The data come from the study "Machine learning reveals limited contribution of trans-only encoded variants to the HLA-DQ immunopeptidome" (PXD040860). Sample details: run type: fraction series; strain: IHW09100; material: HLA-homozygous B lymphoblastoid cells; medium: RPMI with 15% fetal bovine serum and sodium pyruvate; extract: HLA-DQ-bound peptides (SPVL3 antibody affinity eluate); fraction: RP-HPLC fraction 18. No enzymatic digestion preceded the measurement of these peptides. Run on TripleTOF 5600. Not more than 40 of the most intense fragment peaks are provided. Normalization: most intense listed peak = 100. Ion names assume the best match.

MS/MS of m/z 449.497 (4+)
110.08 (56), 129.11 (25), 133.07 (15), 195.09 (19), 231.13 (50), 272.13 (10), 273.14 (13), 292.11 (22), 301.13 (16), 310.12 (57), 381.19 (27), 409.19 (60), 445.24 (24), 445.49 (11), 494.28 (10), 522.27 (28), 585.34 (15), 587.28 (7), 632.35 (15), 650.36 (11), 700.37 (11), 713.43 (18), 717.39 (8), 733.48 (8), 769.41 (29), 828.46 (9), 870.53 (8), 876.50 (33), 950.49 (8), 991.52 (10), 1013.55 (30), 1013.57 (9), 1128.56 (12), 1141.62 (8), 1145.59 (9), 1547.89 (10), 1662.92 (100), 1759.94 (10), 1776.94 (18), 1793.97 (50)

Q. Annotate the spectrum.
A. 717.39 y6 | 195.09 b2 +HG | 310.12 b3 +D | 409.19 b4 +V | 522.27 b5 +I | 650.36 b6 +K | 950.49 b8 +HY | 1547.89 b13 | 1662.92 b14 +D | 587.28 y5-NH3 | 700.37 y6-NH3 | 828.46 y7-NH3 | 991.52 y8-NH3 | 292.11 b3-H2O | 632.35 b6-H2O | 769.41 b7-H2O | 381.19 a4 | 494.28 a5 | 445.24 precursor-NH3++++ | 272.13 internal GDV | 273.14 internal HY-CO | 301.13 internal HY | 445.49 precursor-NH3++++ isotope

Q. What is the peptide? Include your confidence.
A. HGDVIKHYKIRSLDN
Assignment confidence: very strong
Lower-ranked matches: none close

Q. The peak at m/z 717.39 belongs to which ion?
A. The ion observed at m/z 717.39 is y6. It represents the last 6 residues (IRSLDN), charge 1+.